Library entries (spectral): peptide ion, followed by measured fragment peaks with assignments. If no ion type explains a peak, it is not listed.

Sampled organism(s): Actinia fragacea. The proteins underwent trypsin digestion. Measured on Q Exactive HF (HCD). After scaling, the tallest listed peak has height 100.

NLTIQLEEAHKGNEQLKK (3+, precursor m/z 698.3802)
Mz 101.0711 Int 13 = immonium Q
Mz 102.0550 Int 9 = immonium E
Mz 129.1019 Int 49 = y1-H2O
Mz 147.1120 Int 20 = y1
Mz 186.1231 Int 15 = internal-KG
Mz 187.1433 Int 18 = internal-LT-CO
Mz 200.1384 Int 100 = a2
Mz 215.1371 Int 10 = internal-LT
Mz 228.1333 Int 36 = b2
Mz 242.1486 Int 11 = internal-IQ
Mz 311.1697 Int 19 = b3-H2O
Mz 329.1811 Int 13 = b3
Mz 343.1959 Int 10 = internal-TIQ
Mz 424.2515 Int 14 = b4-H2O
Mz 705.8630 Int 12 = y12²⁺
Mz 762.4087 Int 27 = y13²⁺
Mz 816.4568 Int 16 = y7
Mz 817.4305 Int 10 = y14-H2O²⁺
Mz 817.9272 Int 33 = y14-NH3²⁺
Mz 826.4370 Int 30 = y14²⁺
Mz 882.9783 Int 47 = y15²⁺
Mz 924.9969 Int 14 = y16-NH3²⁺
Mz 933.5021 Int 73 = y16²⁺
Mz 944.5526 Int 13 = y8
Mz 1281.6838 Int 9 = y11
Assignment confidence: 99%

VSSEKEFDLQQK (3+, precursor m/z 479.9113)
Mz 101.0709 Int 13 = immonium Q
Mz 102.0549 Int 10 = immonium E
Mz 120.0805 Int 19 = immonium F
Mz 129.1018 Int 100 = y1-H2O
Mz 130.0858 Int 17 = y1-NH3
Mz 147.1123 Int 24 = y1
Mz 159.1121 Int 32 = a2
Mz 187.1070 Int 24 = b2
Mz 257.1600 Int 14 = y2-H2O
Mz 258.1443 Int 23 = y2-NH3
Mz 275.1703 Int 16 = y2
Mz 385.2180 Int 13 = y3-H2O
Mz 386.2018 Int 14 = y3-NH3
Mz 403.2291 Int 11 = y3
Mz 516.3110 Int 25 = y4
Mz 518.2739 Int 25 = y8²⁺
Mz 626.3098 Int 16 = y10²⁺
Mz 626.8124 Int 16 = y10²⁺ M+1
Mz 631.3377 Int 13 = y5
Mz 669.8264 Int 47 = y11²⁺
Mz 778.4073 Int 36 = y6
Mz 907.4470 Int 48 = y7
Mz 1035.5424 Int 16 = y8
Assignment confidence: 99%

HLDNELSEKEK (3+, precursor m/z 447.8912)
Mz 102.0548 Int 32 = immonium E
Mz 110.0711 Int 45 = immonium H
Mz 129.1019 Int 100 = y1-H2O
Mz 130.0858 Int 13 = y1-NH3
Mz 147.1122 Int 22 = y1
Mz 223.1544 Int 10 = a2
Mz 251.1488 Int 9 = b2
Mz 258.1436 Int 12 = y2-H2O
Mz 276.1526 Int 7 = y2
Mz 404.2484 Int 9 = y3
Mz 474.2168 Int 8 = internal-SEKE
Mz 480.2185 Int 27 = b4
Mz 609.2582 Int 35 = b5
Mz 620.3227 Int 38 = y5
Mz 733.4062 Int 9 = y6
Assignment confidence: 99%

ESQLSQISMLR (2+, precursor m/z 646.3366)
Mz 101.0709 Int 34 = immonium Q
Mz 102.0548 Int 7 = a1
Mz 175.1181 Int 14 = y1
Mz 198.0863 Int 5 = internal-SQ-H2O
Mz 199.0703 Int 8 = b2-H2O
Mz 201.1224 Int 10 = internal-LS
Mz 216.0968 Int 21 = internal-SQ
Mz 288.2016 Int 10 = y2
Mz 327.1284 Int 40 = b3-H2O
Mz 329.1810 Int 6 = internal-SQL
Mz 345.1387 Int 14 = b3
Mz 419.2396 Int 6 = y3
Mz 440.2116 Int 8 = b4-H2O
Mz 506.2729 Int 37 = y4
Mz 529.2917 Int 9 = y9-H2O²⁺
Mz 619.3557 Int 26 = y5
Mz 747.4144 Int 25 = y6
Mz 816.4375 Int 5 = y7-H2O
Mz 834.4460 Int 100 = y7
Mz 929.5127 Int 5 = y8-H2O
Mz 947.5286 Int 38 = y8
Mz 1075.5837 Int 6 = y9
Assignment confidence: 99%